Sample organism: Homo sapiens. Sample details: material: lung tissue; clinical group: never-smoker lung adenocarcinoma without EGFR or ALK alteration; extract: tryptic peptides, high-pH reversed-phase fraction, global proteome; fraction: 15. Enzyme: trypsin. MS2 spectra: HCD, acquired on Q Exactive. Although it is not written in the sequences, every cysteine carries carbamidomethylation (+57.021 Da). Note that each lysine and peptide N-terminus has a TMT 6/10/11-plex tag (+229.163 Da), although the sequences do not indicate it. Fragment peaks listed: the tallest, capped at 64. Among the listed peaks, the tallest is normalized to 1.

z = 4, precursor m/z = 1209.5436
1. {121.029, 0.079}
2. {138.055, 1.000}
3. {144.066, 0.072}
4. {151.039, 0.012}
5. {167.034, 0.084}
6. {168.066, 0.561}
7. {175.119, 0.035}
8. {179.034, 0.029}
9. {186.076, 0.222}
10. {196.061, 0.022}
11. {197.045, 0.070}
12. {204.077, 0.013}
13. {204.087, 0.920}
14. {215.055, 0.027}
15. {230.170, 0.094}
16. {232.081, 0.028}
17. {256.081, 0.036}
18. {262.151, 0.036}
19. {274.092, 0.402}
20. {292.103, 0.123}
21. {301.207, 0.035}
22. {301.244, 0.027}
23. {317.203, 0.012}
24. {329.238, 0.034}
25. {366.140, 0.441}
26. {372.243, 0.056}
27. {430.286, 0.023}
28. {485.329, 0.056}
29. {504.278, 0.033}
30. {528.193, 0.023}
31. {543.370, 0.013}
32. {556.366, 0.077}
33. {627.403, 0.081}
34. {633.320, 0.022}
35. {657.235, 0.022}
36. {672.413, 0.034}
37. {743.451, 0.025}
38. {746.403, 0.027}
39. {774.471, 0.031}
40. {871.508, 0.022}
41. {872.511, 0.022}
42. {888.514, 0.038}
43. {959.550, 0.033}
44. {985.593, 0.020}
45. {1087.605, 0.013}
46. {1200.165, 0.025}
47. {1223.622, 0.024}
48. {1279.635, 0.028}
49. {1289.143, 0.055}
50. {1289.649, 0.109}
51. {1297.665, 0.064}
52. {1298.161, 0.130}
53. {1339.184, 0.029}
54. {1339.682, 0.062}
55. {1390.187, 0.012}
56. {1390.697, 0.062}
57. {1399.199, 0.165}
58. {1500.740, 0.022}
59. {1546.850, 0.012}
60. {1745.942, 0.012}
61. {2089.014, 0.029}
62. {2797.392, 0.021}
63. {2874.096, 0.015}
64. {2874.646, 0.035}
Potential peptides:
1) AALAAFNAQNNGSNFQLEEISR, glycosylated (about 2239 Da of glycan, composition uncertain), taking the precursor as the M+2 isotope peak 0.90
Marked peaks:
1. {121.029, 0.079} (?)
2. {138.055, 1.000} (oxonium HexNAc fragment)
3. {144.066, 0.072} (oxonium HexNAc fragment)
4. {151.039, 0.012} (?)
5. {167.034, 0.084} (?)
6. {168.066, 0.561} (oxonium HexNAc-2H2O)
7. {175.119, 0.035} (y1)
8. {179.034, 0.029} (?)
9. {186.076, 0.222} (oxonium HexNAc-H2O)
10. {196.061, 0.022} (?)
11. {197.045, 0.070} (?)
12. {204.077, 0.013} (?)
13. {204.087, 0.920} (oxonium HexNAc)
14. {215.055, 0.027} (?)
15. {230.170, 0.094} (intact tag)
16. {232.081, 0.028} (?)
17. {256.081, 0.036} (?)
18. {262.151, 0.036} (y2)
19. {274.092, 0.402} (?)
20. {292.103, 0.123} (?)
21. {301.207, 0.035} (b1)
22. {301.244, 0.027} (?)
23. {317.203, 0.012} (?)
24. {329.238, 0.034} (?)
25. {366.140, 0.441} (oxonium HexHexNAc)
26. {372.243, 0.056} (b2)
27. {430.286, 0.023} (?)
28. {485.329, 0.056} (b3)
29. {504.278, 0.033} (y4)
30. {528.193, 0.023} (oxonium Hex2HexNAc)
31. {543.370, 0.013} (?)
32. {556.366, 0.077} (b4)
33. {627.403, 0.081} (b5)
34. {633.320, 0.022} (y5)
35. {657.235, 0.022} (?)
36. {672.413, 0.034} (?)
37. {743.451, 0.025} (?)
38. {746.403, 0.027} (y6)
39. {774.471, 0.031} (b6)
40. {871.508, 0.022} (?)
41. {872.511, 0.022} (?)
42. {888.514, 0.038} (b7)
43. {959.550, 0.033} (b8)
44. {985.593, 0.020} (?)
45. {1087.605, 0.013} (b9)
46. {1200.165, 0.025} (?)
47. {1223.622, 0.024} (?)
48. {1279.635, 0.028} (y11)
49. {1289.143, 0.055} (?)
50. {1289.649, 0.109} (?)
51. {1297.665, 0.064} (?)
52. {1298.161, 0.130} (?)
53. {1339.184, 0.029} (?)
54. {1339.682, 0.062} (?)
55. {1390.187, 0.012} (?)
56. {1390.697, 0.062} (?)
57. {1399.199, 0.165} (Y1(2+))
58. {1500.740, 0.022} (Y2(2+))
59. {1546.850, 0.012} (?)
60. {1745.942, 0.012} (?)
61. {2089.014, 0.029} (?)
62. {2797.392, 0.021} (Y1)
63. {2874.096, 0.015} (?)
64. {2874.646, 0.035} (?)